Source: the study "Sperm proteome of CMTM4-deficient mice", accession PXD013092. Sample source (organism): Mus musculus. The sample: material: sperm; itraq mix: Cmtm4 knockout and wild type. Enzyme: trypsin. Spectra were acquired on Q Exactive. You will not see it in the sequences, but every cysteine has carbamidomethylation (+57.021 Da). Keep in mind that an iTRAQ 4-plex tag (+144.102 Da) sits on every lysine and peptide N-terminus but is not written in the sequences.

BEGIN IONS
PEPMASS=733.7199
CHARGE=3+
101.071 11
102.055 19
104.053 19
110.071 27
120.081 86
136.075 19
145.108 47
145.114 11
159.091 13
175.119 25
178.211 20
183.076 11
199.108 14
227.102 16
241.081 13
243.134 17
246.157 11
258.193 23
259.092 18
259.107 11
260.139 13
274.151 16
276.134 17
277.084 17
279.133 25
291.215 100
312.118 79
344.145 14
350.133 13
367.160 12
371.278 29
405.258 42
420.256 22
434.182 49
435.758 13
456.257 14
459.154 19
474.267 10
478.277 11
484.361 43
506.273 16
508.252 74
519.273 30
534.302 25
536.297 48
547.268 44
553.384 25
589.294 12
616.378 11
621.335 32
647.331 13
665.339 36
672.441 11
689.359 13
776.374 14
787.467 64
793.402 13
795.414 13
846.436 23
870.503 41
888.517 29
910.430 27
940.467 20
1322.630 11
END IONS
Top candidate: LILSTDTLEEFQEMNK 99%
Monoisotopic mass: 2198.1384 Da
Precursor mass error: -0.3 ppm
Matched intensity: 52%
Backbone bonds with an ion: 12 of 15
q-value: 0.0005
Species: Mus musculus
Measured neutral mass: 2198.138 Da
Order not fixed by the main ion series: S4-T5, L8-E10
Peak assignments:
y1+ +K 291.22
y2+ +N 405.26
y3+ +M 536.30
y4+ +E 665.34
y5+ +Q 793.40
y6+ +F 940.47
b1+ +L 258.19
b2+ +I 371.28
b3+ +L 484.36
b5+ +ST 672.44
b6+ +D 787.47
b7+ +T 888.52
y3-NH3+ 519.27
y3-NH3++ 260.14
y4-H2O+ 647.33
y5-NH3+ 776.37
b4-H2O+ 553.38
b7-H2O+ 870.50
int EE-H2O 241.08
int LE 243.13
int EE 259.09
int FQ 276.13
imm(Q) 101.07
imm(E) 102.06
imm(M) 104.05
imm(F) 120.08
whole tag 145.11